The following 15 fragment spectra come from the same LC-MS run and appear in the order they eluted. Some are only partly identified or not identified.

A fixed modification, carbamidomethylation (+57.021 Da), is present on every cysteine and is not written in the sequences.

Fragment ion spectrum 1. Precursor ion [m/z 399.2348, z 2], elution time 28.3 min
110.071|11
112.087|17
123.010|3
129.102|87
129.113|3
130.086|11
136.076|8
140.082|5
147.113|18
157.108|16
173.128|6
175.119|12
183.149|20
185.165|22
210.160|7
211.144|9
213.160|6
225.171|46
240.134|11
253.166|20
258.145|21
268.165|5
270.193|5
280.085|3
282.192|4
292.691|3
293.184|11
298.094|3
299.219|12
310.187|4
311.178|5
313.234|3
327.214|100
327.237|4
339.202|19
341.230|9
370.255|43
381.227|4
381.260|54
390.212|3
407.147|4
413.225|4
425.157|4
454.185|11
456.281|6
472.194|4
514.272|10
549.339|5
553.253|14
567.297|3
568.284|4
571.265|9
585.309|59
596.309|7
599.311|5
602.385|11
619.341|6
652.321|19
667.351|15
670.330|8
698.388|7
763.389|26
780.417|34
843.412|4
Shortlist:
  VIATTHR 0.90
Explained intensity: 19% | Bond coverage: 5 of 6
Annotation: 585.31 = y5 | 185.17 = a2 | 112.09 = imm. R-NH3 | 157.11 = y1-H2O | 175.12 = y1 | 110.07 = imm. H | 514.27 = y4 | 698.39 = y6 | 213.16 = b2 | 568.28 = y5-NH3 | 413.23 = y3 | 129.11 = imm. R | 567.30 = y5-H2O

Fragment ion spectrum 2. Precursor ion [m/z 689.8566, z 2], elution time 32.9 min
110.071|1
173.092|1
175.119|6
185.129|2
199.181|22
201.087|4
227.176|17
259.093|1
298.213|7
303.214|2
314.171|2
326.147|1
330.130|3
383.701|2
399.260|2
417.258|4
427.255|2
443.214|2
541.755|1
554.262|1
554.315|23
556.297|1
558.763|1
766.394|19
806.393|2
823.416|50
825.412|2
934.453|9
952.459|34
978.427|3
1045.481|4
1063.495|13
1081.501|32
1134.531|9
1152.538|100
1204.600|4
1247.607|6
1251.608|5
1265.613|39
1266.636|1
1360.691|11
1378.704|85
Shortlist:
  ILAEEGPDHNKR 0.99
Explained intensity: 94% | Bond coverage: 10 of 11
Annotation: 1152.54 = y10 | 1378.70 = prec | 823.42 = y7 | 1265.61 = y11 | 952.46 = y8 | 1081.50 = y9 | 554.32 = y4 | 199.18 = a2 | 766.39 = y6 | 227.18 = b2 | 1063.50 = y9-H2O | 1134.53 = y10-H2O | 934.45 = y8-H2O | 298.21 = b3 | 1247.61 = y11-H2O | 175.12 = y1 | 201.09 = AE internal | 1204.60 = b11 | 417.26 = y3 | 330.13 = AEE internal | 443.21 = LAEE internal | 185.13 = LA internal | 427.26 = b4 | 806.39 = y7-NH3 | 314.17 = LAE internal | 383.70 = y6^2 | 399.26 = a4 | 303.21 = y2 | 259.09 = EE internal | 556.30 = b5 | 173.09 = AE-CO internal | 110.07 = imm. H

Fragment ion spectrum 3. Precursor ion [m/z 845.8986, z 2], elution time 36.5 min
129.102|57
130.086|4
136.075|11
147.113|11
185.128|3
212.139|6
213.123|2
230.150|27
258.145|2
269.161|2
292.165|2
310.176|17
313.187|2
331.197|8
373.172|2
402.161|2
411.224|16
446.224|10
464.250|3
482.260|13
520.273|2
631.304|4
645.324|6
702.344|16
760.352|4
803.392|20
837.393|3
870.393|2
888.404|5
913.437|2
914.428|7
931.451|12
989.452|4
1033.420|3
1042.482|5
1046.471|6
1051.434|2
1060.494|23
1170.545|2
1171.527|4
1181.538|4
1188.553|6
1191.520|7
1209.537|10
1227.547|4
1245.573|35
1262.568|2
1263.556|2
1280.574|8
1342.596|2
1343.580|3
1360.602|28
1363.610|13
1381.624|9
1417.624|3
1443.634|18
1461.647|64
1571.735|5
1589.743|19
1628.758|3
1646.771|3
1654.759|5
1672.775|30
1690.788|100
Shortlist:
  TKTDGQEQTGYATYK 0.99
Explained intensity: 91% | Bond coverage: 14 of 14
Annotation: 1690.79 = prec | 1461.65 = y13 | 129.10 = y1-H2O | 1245.57 = y11 | 1360.60 = y12 | 230.15 = b2 | 1060.49 = y9 | 803.39 = y7 | 1589.74 = y14 | 1443.63 = y13-H2O | 310.18 = y2 | 702.34 = y6 | 411.22 = y3 | 482.26 = y4 | 1363.61 = b13-H2O | 931.45 = y8 | 136.08 = imm. Y | 147.11 = y1 | 446.22 = b4 | 1209.54 = b11 | 1381.62 = b13 | 1280.57 = b12 | 331.20 = b3 | 914.43 = y8-NH3 | 1191.52 = b11-H2O | 645.32 = y5 | 1188.55 = y10 | 212.14 = b2-H2O | 1046.47 = b10 | 1571.74 = y14-H2O | 888.40 = b8 | 1042.48 = y9-H2O | 631.30 = b6 | 130.09 = y1-NH3 | 760.35 = b7 | 1181.54 = a11 | 989.45 = b9 | 1171.53 = y10-NH3 | 1343.58 = y12-NH3 | 837.39 = prec-NH3^2 | 464.25 = y4-H2O | 870.39 = b8-H2O | 1342.60 = y12-H2O | 1263.56 = b12-NH3 | 1262.57 = b12-H2O | 913.44 = y8-H2O | 292.17 = y2-H2O | 313.19 = b3-H2O | 213.12 = b2-NH3 | 1170.55 = y10-H2O | 402.16 = TDGQ internal

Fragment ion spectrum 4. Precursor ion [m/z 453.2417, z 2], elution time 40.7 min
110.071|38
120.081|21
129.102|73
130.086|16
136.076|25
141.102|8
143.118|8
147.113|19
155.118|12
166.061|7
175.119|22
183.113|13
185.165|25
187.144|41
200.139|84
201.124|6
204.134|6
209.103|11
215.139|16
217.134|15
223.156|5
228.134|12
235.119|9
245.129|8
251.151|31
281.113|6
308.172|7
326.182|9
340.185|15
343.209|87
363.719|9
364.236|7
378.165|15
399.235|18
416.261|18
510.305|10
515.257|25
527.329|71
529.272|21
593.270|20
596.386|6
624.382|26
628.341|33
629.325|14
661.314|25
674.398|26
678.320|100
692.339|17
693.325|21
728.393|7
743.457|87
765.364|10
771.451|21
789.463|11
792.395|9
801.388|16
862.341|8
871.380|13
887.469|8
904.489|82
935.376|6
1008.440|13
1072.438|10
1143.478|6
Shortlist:
  IVDNLM[+15.9949]GK 0.90
Explained intensity: 13% | Bond coverage: 4 of 7
Annotation: 129.10 = y1-H2O | 185.17 = a2 | 693.33 = y6 | 147.11 = y1 | 130.09 = y1-NH3 | 629.33 = y6-CH4SO | 792.40 = y7 | 728.39 = y7-CH4SO | 204.13 = y2

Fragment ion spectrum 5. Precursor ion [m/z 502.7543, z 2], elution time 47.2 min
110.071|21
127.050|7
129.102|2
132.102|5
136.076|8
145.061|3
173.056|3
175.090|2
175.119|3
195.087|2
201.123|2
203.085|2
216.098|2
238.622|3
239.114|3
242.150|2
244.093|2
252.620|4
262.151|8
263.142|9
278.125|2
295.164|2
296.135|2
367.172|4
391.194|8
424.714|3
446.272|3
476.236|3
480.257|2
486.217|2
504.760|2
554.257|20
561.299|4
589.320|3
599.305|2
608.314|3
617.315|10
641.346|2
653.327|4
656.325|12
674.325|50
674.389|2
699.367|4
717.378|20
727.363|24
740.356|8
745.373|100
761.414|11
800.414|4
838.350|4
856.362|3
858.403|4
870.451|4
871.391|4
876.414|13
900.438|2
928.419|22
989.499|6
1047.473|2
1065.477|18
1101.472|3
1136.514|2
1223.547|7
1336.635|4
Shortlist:
  NESLDSALR 0.90
Explained intensity: 5% | Bond coverage: 5 of 8
Annotation: 761.41 = y7 | 561.30 = y5 | 175.12 = y1 | 446.27 = y4 | 244.09 = b2 | 674.39 = y6 | 216.10 = a2

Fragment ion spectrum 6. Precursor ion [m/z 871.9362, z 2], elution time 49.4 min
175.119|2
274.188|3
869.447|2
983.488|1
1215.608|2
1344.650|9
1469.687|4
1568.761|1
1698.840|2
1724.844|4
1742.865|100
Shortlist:
  GLLDENTNPTREEVR 0.90
Explained intensity: 95% | Bond coverage: 4 of 14
Annotation: 1742.87 = prec | 1344.65 = y11 | 1469.69 = b13 | 274.19 = y2 | 869.45 = y7-NH3 | 1215.61 = y10 | 175.12 = y1 | 983.49 = y8-NH3 | 1568.76 = b14

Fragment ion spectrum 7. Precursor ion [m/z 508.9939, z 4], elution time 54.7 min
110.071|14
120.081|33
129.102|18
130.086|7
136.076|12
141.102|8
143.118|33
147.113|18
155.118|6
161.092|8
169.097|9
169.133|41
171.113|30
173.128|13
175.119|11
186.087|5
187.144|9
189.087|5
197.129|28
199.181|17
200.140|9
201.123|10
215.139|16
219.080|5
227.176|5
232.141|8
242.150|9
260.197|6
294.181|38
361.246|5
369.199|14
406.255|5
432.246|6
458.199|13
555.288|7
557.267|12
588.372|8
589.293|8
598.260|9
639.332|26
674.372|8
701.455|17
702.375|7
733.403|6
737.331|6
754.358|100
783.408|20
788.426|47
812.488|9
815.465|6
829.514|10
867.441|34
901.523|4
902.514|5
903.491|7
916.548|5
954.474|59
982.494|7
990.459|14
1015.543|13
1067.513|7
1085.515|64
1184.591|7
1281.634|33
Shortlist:
  WPEGQIGQFPVHDEEHK 0.60
Annotation: 120.08 = imm. F | 129.10 = y1-H2O | 147.11 = y1 | 110.07 = imm. H | 990.46 = y8 | 598.26 = b5 | 130.09 = y1-NH3
Probably co-isolated: TSQLNLTLK, charge 2, m/z 509.30; its peaks: 189.09 = b2 | 260.20 = y2 | 361.25 = y3 | 588.37 = y5 | 701.46 = y6 | 829.51 = y7 | 916.55 = y8

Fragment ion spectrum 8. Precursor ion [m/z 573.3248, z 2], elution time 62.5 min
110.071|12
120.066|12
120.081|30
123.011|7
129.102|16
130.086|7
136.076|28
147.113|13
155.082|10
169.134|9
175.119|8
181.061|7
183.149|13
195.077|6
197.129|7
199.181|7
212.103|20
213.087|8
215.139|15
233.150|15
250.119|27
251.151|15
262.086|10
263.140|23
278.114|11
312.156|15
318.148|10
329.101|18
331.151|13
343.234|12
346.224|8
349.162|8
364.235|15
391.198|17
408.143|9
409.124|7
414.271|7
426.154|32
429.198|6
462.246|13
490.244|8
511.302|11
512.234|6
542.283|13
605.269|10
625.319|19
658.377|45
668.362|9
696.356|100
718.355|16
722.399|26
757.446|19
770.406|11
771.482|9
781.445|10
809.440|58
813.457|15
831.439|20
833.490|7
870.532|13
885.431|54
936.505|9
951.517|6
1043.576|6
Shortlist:
  NM[+15.9949]IMILAPVK 0.85
Explained intensity: 7% | Bond coverage: 5 of 9
Annotation: 129.10 = y1-H2O | 147.11 = y1 | 343.23 = y3 | 262.09 = b2 | 771.48 = y7 | 414.27 = y4 | 130.09 = y1-NH3

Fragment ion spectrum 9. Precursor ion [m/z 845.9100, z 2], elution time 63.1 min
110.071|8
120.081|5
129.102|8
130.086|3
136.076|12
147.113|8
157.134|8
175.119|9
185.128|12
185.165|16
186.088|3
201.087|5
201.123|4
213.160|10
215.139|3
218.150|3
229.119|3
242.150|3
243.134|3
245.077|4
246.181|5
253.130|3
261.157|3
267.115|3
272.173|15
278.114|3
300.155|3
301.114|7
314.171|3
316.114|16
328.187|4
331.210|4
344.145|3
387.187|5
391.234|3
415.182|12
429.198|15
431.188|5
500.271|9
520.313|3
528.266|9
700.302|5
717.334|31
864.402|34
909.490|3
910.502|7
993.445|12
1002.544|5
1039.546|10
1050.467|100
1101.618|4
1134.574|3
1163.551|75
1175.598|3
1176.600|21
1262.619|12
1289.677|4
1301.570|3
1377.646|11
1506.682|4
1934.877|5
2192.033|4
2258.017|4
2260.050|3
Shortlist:
  IAEDVLGEFPCEGVR 0.99
Explained intensity: 69% | Bond coverage: 10 of 14
Annotation: 1050.47 = y9 | 1163.55 = y10 | 864.40 = y7 | 717.33 = y6 | 185.17 = VL-CO internal | 316.11 = AED internal | 429.20 = b4 | 415.18 = AEDV internal | 1262.62 = y11 | 185.13 = b2 | 993.45 = y8 | 1377.65 = y12 | 213.16 = VL internal | 175.12 = y1 | 528.27 = b5 | 500.27 = a5 | 157.13 = a2 | 120.08 = imm. F | 201.09 = AE internal | 700.30 = y6-NH3 | 331.21 = y3 | 328.19 = DVL internal | 245.08 = ED internal | 1506.68 = y13 | 344.15 = EDV internal | 314.17 = b3 | 300.16 = LGE internal

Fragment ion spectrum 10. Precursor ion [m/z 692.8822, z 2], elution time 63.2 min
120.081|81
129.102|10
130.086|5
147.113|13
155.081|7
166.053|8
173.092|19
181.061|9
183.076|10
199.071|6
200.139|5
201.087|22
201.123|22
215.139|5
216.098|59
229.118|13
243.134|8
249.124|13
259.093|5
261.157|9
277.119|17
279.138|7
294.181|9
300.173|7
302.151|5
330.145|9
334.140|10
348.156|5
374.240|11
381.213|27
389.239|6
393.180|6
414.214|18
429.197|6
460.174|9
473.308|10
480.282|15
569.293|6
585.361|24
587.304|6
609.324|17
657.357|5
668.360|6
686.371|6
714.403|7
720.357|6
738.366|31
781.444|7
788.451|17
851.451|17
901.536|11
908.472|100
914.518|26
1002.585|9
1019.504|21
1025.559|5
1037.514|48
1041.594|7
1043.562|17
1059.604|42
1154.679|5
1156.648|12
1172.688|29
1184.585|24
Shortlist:
  EVLESLEPVLEK 0.90
Explained intensity: 16% | Bond coverage: 7 of 11
Annotation: 914.52 = y8 | 585.36 = y5 | 201.12 = a2 | 1043.56 = y9 | 147.11 = y1 | 229.12 = b2 | 1156.65 = y10 | 129.10 = y1-H2O | 714.40 = y6 | 389.24 = y3 | 1025.56 = y9-H2O | 130.09 = y1-NH3

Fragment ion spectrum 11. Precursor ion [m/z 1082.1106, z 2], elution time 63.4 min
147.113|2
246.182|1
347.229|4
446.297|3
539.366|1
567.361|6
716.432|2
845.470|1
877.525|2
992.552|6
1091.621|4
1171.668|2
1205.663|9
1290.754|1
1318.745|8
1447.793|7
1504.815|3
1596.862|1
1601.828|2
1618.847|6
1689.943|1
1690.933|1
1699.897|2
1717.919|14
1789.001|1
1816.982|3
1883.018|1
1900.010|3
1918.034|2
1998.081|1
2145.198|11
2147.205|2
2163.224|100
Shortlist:
  RPISIPGGVDVNIEGNVVTVK 0.99
Explained intensity: 92% | Bond coverage: 13 of 20
Annotation: 2163.22 = prec | 1717.92 = b17 | 1205.66 = b12 | 1318.75 = b13 | 1447.79 = b14 | 992.55 = b10 | 1618.85 = b16 | 567.36 = b5 | 347.23 = y3 | 1091.62 = b11 | 1816.98 = b18 | 1504.82 = b15 | 446.30 = y4 | 1900.01 = b19-H2O | 716.43 = y7 | 1171.67 = y11 | 147.11 = y1 | 1601.83 = b16-NH3 | 1918.03 = b19 | 1699.90 = b17-H2O | 877.53 = b9 | 845.47 = y8 | 246.18 = y2 | 1596.86 = y16 | 1789.00 = a18 | 1290.75 = a13 | 539.37 = a5

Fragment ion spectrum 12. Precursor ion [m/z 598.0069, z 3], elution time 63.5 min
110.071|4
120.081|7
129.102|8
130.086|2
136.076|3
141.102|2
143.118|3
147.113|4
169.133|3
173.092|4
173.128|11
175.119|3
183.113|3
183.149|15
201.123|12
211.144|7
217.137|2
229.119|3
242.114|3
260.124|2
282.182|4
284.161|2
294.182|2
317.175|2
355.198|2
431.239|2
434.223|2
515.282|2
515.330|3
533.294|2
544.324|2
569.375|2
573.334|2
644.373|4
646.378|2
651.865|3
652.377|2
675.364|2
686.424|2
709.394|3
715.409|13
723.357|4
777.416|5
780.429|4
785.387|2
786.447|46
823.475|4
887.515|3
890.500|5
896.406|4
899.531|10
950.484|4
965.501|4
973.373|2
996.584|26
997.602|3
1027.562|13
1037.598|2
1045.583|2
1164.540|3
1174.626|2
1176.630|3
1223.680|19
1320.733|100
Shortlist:
  LSTAVPPVHLMIVGTEK 0.99
Explained intensity: 51% | Bond coverage: 10 of 16
Annotation: 1320.73 = y12 | 1223.68 = y11 | 1027.56 = y9 | 201.12 = b2 | 173.13 = a2 | 129.10 = y1-H2O | 890.50 = y8 | 777.42 = y7 | 173.09 = TA internal | 110.07 = imm. H | 147.11 = y1 | 651.87 = y12-H2O^2 | 242.11 = STA-H2O internal | 183.11 = b2-H2O | 284.16 = b3-H2O | 294.18 = VPP internal | 646.38 = y6 | 675.36 = PPVHLM internal | 130.09 = y1-NH3 | 434.22 = y4 | 533.29 = y5 | 260.12 = STA internal | 515.28 = y5-H2O | 355.20 = b4-H2O | 431.24 = PPVH internal | 544.32 = PPVHL internal

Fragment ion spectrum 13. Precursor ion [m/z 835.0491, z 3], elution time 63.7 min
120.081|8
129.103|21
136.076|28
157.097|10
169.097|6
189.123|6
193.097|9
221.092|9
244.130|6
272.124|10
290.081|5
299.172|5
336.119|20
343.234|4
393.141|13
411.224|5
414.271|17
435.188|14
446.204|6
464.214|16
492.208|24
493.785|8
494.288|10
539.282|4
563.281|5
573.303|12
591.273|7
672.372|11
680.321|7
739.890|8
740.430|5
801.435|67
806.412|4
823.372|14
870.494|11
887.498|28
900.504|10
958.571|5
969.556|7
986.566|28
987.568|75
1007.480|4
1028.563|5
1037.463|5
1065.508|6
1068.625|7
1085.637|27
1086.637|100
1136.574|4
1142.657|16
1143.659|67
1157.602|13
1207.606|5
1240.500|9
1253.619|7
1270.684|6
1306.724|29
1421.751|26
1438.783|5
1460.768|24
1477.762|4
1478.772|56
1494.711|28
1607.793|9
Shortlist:
  GFENWHEPQDILDVGNSGTTMR 0.60
Annotation: 823.37 = y8 | 1240.50 = b10 | 120.08 = imm. F | 1037.46 = y10

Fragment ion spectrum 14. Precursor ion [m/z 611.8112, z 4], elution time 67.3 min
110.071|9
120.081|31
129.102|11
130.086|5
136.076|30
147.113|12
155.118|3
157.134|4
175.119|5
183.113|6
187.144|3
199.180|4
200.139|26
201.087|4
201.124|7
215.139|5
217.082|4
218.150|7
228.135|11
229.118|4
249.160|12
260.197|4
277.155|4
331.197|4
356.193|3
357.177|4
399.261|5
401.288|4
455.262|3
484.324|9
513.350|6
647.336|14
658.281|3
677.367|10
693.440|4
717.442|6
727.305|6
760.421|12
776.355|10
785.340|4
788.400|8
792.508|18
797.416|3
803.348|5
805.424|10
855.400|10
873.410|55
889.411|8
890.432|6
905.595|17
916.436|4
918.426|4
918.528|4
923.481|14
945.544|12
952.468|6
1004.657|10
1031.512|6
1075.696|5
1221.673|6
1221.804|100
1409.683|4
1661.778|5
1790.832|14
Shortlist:
  NLEALLEEDRQFIPSEEFHK 0.90
Explained intensity: 33% | Bond coverage: 8 of 19
Annotation: 873.41 = y7 | 120.08 = imm. F | 200.14 = a2 | 1790.83 = y14 | 147.11 = y1 | 129.10 = y1-H2O | 228.14 = b2 | 855.40 = y7-H2O | 776.36 = y6 | 110.07 = imm. H | 952.47 = y15^2 | 727.31 = PSEEFH internal | 130.09 = y1-NH3 | 1661.78 = y13 | 357.18 = b3

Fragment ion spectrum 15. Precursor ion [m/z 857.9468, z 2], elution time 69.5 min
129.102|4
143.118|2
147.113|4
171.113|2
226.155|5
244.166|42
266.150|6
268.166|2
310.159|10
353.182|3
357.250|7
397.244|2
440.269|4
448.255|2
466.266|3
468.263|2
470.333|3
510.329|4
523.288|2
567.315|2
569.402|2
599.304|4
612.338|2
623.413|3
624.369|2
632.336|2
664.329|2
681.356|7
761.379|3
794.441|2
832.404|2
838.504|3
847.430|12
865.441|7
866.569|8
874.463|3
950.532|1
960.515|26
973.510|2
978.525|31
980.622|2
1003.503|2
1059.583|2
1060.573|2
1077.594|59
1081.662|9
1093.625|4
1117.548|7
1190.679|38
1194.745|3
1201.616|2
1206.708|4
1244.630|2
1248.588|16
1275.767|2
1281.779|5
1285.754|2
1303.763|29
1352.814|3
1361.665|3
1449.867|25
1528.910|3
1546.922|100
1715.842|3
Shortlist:
  ATQGLADLILEGEEAGK 0.60
Annotation: 129.10 = y1-H2O | 147.11 = y1 | 1244.63 = y12 | 832.40 = y8

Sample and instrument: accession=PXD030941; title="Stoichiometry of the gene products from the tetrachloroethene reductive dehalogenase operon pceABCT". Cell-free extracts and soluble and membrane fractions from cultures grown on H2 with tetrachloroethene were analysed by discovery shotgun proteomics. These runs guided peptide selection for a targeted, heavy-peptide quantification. For digestion, trypsin was used. Instrument = Orbitrap Exploris 480.